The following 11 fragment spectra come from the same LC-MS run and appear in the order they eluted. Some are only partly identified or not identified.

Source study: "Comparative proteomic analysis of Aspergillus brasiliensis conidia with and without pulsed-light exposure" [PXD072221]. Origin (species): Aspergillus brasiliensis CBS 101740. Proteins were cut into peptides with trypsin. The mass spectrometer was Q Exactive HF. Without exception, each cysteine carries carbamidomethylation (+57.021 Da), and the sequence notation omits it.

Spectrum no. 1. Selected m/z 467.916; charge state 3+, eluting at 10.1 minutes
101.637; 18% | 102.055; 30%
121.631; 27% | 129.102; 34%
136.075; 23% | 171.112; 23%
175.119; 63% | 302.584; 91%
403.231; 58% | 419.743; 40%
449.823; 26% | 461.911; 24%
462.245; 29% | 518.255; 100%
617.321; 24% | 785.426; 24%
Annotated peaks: 175.12 is y1 +R, 403.23 is y3 +VE, 518.26 is y4 +D, 617.32 is y5 +V, 785.43 is b6, 102.06 is a1, 461.91 is parent-18^3, 462.25 is parent-17^3
Possible sequences:
1) EIRKEEVDVER [high, 90%]
Elemental formula: C58H100N18O22; Theoretical neutral mass: 1400.7260 Da; Bond coverage: 4 of 10; From protein: Ubiquitin carboxyl-terminal hydrolase (ASPBRDRAFT_45288, A0A1L9UE68)

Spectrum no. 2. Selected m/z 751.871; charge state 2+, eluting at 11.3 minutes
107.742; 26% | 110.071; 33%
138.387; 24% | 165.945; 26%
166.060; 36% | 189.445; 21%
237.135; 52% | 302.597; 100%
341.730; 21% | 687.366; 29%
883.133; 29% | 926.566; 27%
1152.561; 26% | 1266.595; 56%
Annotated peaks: 1152.56 is y10, 1266.60 is y11 +N, 237.14 is b2 +VH, 110.07 is H immonium
Possible sequences:
1) VHNTTADAQYQVR [low, 60%]

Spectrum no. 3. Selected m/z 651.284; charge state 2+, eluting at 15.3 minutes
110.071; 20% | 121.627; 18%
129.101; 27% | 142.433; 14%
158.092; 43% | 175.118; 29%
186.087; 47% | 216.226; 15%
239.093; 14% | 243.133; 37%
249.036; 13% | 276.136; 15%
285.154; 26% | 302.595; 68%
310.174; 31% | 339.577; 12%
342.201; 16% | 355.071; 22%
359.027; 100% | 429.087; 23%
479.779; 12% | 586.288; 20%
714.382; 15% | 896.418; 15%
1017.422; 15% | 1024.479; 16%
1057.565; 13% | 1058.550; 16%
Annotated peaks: 1017.42 is y9, 186.09 is b2 +NA, 285.15 is b3 +V, 158.09 is a2, 110.07 is H immonium
Possible sequences:
1) NAVDSSDEHTLN [low, 60%]

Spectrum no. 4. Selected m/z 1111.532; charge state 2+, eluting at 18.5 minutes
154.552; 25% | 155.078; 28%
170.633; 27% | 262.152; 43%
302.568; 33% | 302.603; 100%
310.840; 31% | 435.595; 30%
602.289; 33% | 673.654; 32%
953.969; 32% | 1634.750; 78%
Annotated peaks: 262.15 is y2 +SR, 602.29 is y5 +PQD, 1634.75 is y14, 953.97 is y17^2 +GSK
Possible sequences:
1) SLDGSKPAYKEDETVPQDSR [low, 60%]

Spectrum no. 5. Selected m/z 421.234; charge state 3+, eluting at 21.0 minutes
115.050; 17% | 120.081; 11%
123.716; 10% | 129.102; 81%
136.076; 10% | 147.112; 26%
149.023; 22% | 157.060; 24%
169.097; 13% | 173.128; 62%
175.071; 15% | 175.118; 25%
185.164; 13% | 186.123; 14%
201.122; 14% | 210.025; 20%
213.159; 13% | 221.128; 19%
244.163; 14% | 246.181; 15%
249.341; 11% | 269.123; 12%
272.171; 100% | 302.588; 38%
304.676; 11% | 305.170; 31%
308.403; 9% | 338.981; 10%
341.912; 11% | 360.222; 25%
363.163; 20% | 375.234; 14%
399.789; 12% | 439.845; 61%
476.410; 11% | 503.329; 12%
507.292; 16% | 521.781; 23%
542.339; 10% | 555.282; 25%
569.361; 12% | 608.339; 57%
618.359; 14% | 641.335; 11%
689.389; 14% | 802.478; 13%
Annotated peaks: 147.11 is y1 +K, 246.18 is y2 +V, 360.22 is y3 +N, 507.29 is y4 +F, 608.34 is y5 +T, 304.68 is y5^2, 555.28 is b6, 129.10 is y1-18, 120.08 is F immonium
Possible sequences:
1) SKAPNGVTFNVK [very high, 99%]
Elemental formula: C56H92N16O17; Theoretical neutral mass: 1260.6826 Da; Bond coverage: 6 of 11; From protein: Mitochondrial outer membrane protein porin (ASPBRDRAFT_31085, A0A1L9UIC0)

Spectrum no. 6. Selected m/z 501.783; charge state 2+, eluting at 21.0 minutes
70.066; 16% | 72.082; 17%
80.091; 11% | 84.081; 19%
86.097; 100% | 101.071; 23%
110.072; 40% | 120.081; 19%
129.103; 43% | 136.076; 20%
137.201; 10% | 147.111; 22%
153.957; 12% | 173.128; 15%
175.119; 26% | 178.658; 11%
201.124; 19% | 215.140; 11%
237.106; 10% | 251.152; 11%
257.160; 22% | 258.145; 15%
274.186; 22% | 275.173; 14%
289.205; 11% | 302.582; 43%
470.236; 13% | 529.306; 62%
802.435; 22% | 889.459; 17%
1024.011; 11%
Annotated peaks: 175.12 is y1 +R, 274.19 is y2 +V, 529.31 is y5 +PSA, 802.44 is y8 +SSV, 889.46 is y9 +S, 201.12 is b2 +IS, 257.16 is y2-17, 173.13 is a2, 258.15 is int(SAV), 70.07 is P immonium, 72.08 is V immonium, 86.10 is L/I immonium
Possible sequences:
1) ISSSVPSAVR [very high, 99%]
Elemental formula: C42H75N13O15; Theoretical neutral mass: 1001.5506 Da; Bond coverage: 5 of 9; From protein: E3 ubiquitin-protein ligase listerin (ASPBRDRAFT_41189, A0A1L9UPA4)

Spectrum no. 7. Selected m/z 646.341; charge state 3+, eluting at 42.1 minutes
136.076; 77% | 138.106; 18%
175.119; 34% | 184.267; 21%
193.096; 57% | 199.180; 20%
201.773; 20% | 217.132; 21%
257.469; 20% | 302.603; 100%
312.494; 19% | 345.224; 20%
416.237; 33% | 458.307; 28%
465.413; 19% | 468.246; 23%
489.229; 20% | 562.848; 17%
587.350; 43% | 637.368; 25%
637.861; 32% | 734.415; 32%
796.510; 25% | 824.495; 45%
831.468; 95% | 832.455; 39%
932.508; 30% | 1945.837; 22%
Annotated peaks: 175.12 is y1 +R, 345.22 is y3 +AV, 458.31 is y4 +L, 587.35 is y5 +E, 734.42 is y6 +F, 831.47 is y7 +P, 416.24 is y7^2, 932.51 is y8 +T, 193.10 is a2, 136.08 is Y immonium
Possible sequences:
1) GYKEKGNIDTPFELAVR [high, 90%]
Elemental formula: C87H137N23O27; Theoretical neutral mass: 1936.0054 Da; Bond coverage: 7 of 16; From protein: Xylulose 5-phosphate/Fructose 6-phosphate phosphoketolase N-terminal domain-containing protein (ASPBRDRAFT_137379, A0A1L9U589)

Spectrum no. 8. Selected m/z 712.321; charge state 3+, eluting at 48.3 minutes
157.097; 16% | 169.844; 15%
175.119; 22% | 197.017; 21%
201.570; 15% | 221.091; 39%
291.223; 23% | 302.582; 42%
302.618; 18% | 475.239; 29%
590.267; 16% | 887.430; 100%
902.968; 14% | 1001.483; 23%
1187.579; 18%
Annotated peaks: 175.12 is y1 +R, 475.24 is y3 +HY, 590.27 is y4 +D, 887.43 is y7 +PSL, 1001.48 is y8 +N, 1187.58 is y10 +SV, 221.09 is b2 +YG
Possible sequences:
1) YGSSYNEFSVNPSLDHYR [high, 90%]
Elemental formula: C95H131N25O32; Theoretical neutral mass: 2133.9392 Da; Bond coverage: 7 of 17; From protein: Uncharacterized protein (ASPBRDRAFT_256920, A0A1L9V2R8)

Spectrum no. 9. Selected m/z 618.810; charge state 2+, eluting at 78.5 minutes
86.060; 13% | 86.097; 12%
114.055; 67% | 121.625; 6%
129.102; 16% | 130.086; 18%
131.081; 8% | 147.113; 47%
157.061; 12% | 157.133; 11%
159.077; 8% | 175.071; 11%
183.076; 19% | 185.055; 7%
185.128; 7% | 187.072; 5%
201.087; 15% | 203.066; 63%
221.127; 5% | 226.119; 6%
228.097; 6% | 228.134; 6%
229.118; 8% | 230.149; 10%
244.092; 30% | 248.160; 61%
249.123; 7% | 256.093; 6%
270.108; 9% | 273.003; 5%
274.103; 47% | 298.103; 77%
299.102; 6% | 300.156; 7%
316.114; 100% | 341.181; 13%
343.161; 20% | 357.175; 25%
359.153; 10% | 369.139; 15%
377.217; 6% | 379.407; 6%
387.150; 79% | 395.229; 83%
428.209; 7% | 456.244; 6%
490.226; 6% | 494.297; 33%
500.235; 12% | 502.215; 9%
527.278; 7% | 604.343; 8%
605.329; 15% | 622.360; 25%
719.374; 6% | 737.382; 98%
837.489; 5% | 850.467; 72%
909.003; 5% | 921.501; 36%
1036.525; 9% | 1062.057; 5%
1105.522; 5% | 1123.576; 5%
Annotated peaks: 147.11 is y1 +K, 921.50 is y8, 1036.53 is y9 +D, 201.09 is b2 +AE, 316.11 is b3 +D, 129.10 is y1-18, 130.09 is y1-17, 183.08 is b2-18, 298.10 is b3-18, 86.10 is L/I immonium
Possible sequences:
1) AEDIDVVFNSK [high, 90%]
Elemental formula: C54H85N13O20; Theoretical neutral mass: 1235.6034 Da; Bond coverage: 3 of 10; From protein: Uncharacterized protein (ASPBRDRAFT_55700, A0A1L9UHD3)

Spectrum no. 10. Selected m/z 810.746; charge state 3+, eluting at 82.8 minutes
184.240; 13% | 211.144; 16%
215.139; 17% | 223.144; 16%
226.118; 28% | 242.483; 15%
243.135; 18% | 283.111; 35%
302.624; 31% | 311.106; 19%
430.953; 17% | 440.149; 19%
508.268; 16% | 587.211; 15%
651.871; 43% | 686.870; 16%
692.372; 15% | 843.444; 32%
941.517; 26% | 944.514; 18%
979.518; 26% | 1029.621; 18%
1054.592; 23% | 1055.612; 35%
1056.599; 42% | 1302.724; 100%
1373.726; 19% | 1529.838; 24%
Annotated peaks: 692.37 is y5, 979.52 is y8 +SSL, 1302.72 is y11 +PLL, 651.87 is y11^2, 311.11 is b2 +M[Oxidation]Y, 440.15 is b3 +E, 283.11 is a2
Possible sequences:
1) M[Oxidation]YEAFLEEVPLLSSLKPYER [high, 90%]
Elemental formula: C112H172N24O34S; Theoretical neutral mass: 2429.2189 Da; Bond coverage: 5 of 19; From protein: cAMP-dependent protein kinase regulatory subunit (ASPBRDRAFT_43348, A0A1L9UJU7)

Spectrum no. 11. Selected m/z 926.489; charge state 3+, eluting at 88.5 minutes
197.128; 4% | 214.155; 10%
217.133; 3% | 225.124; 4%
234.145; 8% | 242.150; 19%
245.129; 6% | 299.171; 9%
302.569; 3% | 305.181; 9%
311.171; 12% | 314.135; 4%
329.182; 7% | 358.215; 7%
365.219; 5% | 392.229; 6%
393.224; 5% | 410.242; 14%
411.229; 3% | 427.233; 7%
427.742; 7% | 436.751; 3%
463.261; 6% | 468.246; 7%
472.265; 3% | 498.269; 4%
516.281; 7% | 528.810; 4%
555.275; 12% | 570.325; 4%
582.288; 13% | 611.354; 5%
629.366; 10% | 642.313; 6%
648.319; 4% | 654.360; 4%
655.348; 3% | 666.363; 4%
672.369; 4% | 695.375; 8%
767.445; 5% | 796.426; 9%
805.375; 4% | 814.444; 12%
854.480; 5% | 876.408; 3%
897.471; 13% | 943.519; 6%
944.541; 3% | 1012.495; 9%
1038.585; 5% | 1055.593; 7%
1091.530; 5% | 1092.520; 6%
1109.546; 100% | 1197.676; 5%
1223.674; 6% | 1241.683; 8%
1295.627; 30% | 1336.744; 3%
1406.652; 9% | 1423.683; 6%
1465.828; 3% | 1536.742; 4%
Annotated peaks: 234.15 is y2 +SK, 305.18 is y3 +A, 468.25 is y4 +Y, 582.29 is y5 +N, 695.38 is y6 +L, 796.43 is y7 +T, 897.47 is y8 +T, 1012.50 is y9 +D, 1109.55 is y10 +P, 555.28 is y10^2, 1295.63 is y11 +W, 648.32 is y11^2, 1423.68 is y12 +Q, 242.15 is b2 +QL, 329.18 is b3 +S, 672.37 is b6 +VPF, 943.52 is b9 +LSA, 1241.68 is b12 +LGQ, 1091.53 is y10-18, 1092.52 is y10-17, 1406.65 is y12-17, 225.12 is b2-17, 311.17 is b3-18, 410.24 is b4-18, 411.23 is b4-17, 654.36 is b6-18, 655.35 is b6-17, 767.45 is b7-18, 854.48 is b8-18, 1038.59 is b10-18, 1223.67 is b12-18, 1336.74 is b13-18, 214.16 is a2, 197.13 is int(VP), 217.13 is int(PF-28), 245.13 is int(PF), 299.17 is int(LGQ), 314.14 is int(PDT), 358.22 is int(PFL), 427.23 is int(GQLQ), 516.28 is int(PFLSA), 629.37 is int(PFLSAL), 642.31 is int(PDTTLN)
Possible sequences:
1) QLSVPFLSALGQLQWPDTTLNYASK [very high, 99%]
Elemental formula: C128H197N31O38; Theoretical neutral mass: 2776.4436 Da; Bond coverage: 16 of 24; From protein: Cholesterol oxidase (ASPBRDRAFT_204420, A0A1L9URA2)